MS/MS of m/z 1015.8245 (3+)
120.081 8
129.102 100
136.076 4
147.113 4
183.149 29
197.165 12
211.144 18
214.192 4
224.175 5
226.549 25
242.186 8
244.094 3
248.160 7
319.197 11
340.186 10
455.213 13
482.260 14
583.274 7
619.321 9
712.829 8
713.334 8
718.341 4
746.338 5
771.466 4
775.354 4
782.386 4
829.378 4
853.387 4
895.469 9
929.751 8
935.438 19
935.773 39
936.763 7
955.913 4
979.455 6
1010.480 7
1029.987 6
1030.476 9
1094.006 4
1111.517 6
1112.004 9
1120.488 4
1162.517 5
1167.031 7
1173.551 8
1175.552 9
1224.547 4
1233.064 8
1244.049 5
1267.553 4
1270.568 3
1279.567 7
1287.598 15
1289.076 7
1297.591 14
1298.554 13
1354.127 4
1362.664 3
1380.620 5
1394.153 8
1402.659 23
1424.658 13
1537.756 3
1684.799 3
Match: KIPLEDQYTSGEFLHNYDLYHYATK
Confidence: very high, 99%
Runners-up: none found
PTMs: none | Chemical formula: C141H201N33O43 | Precursor error: -1.3 ppm | Bond coverage: 21 of 24 | Species: Fervidobacterium pennivorans | Precursor neutral mass: 3044.452 Da
Fragment ions:
120.081 8 imm(F)
129.102 100 y1-H2O
136.076 4 imm(Y)
147.113 4 y1
183.149 29 int IP-CO
197.165 12 ?
211.144 18 int IP
214.192 4 a2
224.175 5 b2-H2O
226.549 25 ?
242.186 8 b2
244.094 3 int DQ
248.160 7 y2
319.197 11 y3
340.186 10 b6-NH3++
455.213 13 int PLED
482.260 14 y4
583.274 7 int PLEDQ
619.321 9 y5
712.829 8 y11++
713.334 8 y11++ isotope
718.341 4 ?
746.338 5 int PLEDQY
771.466 4 ?
775.354 4 ?
782.386 4 y6
829.378 4 ?
853.387 4 ?
895.469 9 y7
929.751 8 ?
935.438 19 y23+++
935.773 39 y23+++ isotope
936.763 7 ?
955.913 4 ?
979.455 6 y16++
1010.480 7 y8
1029.987 6 y17++
1030.476 9 ?
1094.006 4 ?
1111.517 6 y18++
1112.004 9 ?
1120.488 4 ?
1162.517 5 ?
1167.031 7 y19-NH3++
1173.551 8 y9
1175.552 9 y19++
1224.547 4 y20-NH3++
1233.064 8 y20++
1244.049 5 ?
1267.553 4 ?
1270.568 3 y10-NH3
1279.567 7 ?
1287.598 15 y10
1289.076 7 y21-NH3++
1297.591 14 y21++
1298.554 13 ?
1354.127 4 y22++
1362.664 3 ?
1380.620 5 ?
1394.153 8 y23-NH3++
1402.659 23 y23++
1424.658 13 y11
1537.756 3 y12
1684.799 3 y13

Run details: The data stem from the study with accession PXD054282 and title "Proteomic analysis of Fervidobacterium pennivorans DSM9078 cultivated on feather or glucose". Sampled organism(s): Fervidobacterium pennivorans DSM 9078. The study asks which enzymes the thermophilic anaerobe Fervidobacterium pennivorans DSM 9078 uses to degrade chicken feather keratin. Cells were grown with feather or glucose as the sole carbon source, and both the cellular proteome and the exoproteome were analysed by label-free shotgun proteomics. Sample details: strain: DSM 9078; genome: CP003260. Protease used: trypsin. Spectra were acquired on Orbitrap Exploris 480.